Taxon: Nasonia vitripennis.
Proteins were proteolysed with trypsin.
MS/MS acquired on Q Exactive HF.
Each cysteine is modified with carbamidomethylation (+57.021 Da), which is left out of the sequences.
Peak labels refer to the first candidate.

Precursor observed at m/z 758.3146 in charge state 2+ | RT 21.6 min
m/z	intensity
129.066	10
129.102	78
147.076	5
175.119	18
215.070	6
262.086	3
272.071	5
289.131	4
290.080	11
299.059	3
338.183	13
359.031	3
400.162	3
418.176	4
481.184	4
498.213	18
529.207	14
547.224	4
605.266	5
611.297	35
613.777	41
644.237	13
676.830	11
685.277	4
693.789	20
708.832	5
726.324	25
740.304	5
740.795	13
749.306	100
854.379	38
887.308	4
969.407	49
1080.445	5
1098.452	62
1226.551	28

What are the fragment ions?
{"y1 +R": 175.12, "y2 +Y": 338.18, "y3 +C": 498.21, "y4 +L": 611.30, "y5 +D": 726.32, "y6 +Q": 854.38, "y7 +D": 969.41, "y8 +E": 1098.45, "y9 +K": 1226.55, "y9^2+": 613.78, "y10^2+ +C": 693.79, "b2 +EC": 290.08, "b3 +K": 418.18, "b4 +E": 547.22, "y3-17": 481.18, "y8-18": 1080.45, "y9-17^2+": 605.27, "y10-17^2+": 685.28, "b2-18": 272.07, "b3-18": 400.16, "b4-18": 529.21, "b5-18": 644.24, "a2": 262.09, "prec-18^2+": 749.31, "CK internal": 289.13}

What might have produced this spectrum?
ECKEDQDLCYR (confident)

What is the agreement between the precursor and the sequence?
The calculated m/z equals 758.3138; accordingly, the error equals +1.1 ppm.

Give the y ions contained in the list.
y1, y2, y3, y4, y5, y6, y7, y8, y9 and y10.